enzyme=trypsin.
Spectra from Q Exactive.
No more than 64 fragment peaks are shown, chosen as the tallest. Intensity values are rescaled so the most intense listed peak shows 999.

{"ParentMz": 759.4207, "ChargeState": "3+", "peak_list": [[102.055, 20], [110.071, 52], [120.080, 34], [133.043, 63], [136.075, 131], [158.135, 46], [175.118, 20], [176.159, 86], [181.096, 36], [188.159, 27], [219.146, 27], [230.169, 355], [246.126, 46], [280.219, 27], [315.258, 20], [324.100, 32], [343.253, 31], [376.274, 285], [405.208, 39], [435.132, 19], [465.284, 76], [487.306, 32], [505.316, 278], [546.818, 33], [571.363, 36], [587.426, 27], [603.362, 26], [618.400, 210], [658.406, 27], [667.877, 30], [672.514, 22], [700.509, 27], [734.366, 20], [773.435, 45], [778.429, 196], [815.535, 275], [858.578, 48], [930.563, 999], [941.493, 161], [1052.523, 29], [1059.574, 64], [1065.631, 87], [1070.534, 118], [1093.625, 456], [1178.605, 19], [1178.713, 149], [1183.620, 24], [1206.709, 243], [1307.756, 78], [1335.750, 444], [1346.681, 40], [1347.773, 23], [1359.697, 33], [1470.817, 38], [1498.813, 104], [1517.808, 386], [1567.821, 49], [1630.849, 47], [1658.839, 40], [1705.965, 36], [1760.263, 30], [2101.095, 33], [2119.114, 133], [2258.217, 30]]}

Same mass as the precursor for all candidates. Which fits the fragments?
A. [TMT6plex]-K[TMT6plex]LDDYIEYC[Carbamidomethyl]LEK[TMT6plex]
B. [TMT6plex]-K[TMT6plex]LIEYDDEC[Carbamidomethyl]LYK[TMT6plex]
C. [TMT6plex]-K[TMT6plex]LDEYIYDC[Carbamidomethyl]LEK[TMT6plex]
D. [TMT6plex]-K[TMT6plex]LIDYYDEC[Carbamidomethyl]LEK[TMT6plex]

Candidate A, [TMT6plex]-K[TMT6plex]LDDYIEYC[Carbamidomethyl]LEK[TMT6plex].

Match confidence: firm
Assigned peaks:
102.06 E immonium
133.04 C(cam) immonium
136.08 Y immonium
230.17 whole tag
324.10 internal YC[Carbamidomethyl]
376.27 y1
487.31 y2-H2O
505.32 y2
587.43 b1
618.40 y3
672.51 a2
700.51 b2
778.43 y4
815.54 b3
930.56 b4
941.49 y5
1052.52 y6-H2O
1065.63 a5
1070.53 y6
1093.63 b5
1178.71 a6
1183.62 y7
1206.71 b6
1307.76 a7
1335.75 b7
1346.68 y8
1470.82 a8
1498.81 b8
1630.85 a9
1658.84 b9